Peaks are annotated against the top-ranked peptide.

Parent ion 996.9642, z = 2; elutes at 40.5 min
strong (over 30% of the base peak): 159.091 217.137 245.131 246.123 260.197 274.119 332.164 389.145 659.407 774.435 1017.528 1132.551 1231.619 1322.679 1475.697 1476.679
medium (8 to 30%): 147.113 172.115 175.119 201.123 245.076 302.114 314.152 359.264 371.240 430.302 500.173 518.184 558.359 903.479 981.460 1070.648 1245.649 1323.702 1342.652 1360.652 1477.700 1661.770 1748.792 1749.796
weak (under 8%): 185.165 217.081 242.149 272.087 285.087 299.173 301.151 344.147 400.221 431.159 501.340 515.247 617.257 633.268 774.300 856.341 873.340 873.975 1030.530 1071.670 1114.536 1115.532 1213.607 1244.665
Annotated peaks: 217.14 a2; 1132.55 y11; 245.13 b2; 1475.70 y14; 1231.62 y12; 389.15 int. SWD; 159.09 imm. W; 260.20 y2; 274.12 int. SW; 332.16 b3; 1017.53 y10; 659.41 y7; 246.12 int. SW-CO; 774.44 y8; 430.30 y4; 1360.65 y13; 558.36 y6; 314.15 b3-H2O; 147.11 y1; 518.18 int. SWDE; 903.48 y9; 359.26 y3; 245.08 int. DE; 1749.80 y16 iso1; 201.12 int. LS; 302.11 int. WD; 1342.65 y13-H2O; 1661.77 y15; 1748.79 y16; 344.15 int. DEV; 633.27 b5; 1115.53 y11-NH3; 1213.61 y12-H2O; 1114.54 y11-H2O; 217.08 int. DT; 501.34 y5; 431.16 int. WDE; 301.15 int. TGAA; 242.15 int. AAV; 299.17 int. GAAV
Proposed sequence: MLSWDEVDNEDTGAAVIK
Match confidence: very strong
Mods: none
Molecular formula: C85H133N21O32S
Calculated mass: 1991.9146 Da
Precursor error: -0.4 ppm
Bonds covered: 16 of 17
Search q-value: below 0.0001
Observed mass: 1991.914 Da
Order taken from the database: M1-L2

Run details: The proteins underwent trypsin digestion. The experiment used Q Exactive as its mass spectrometer.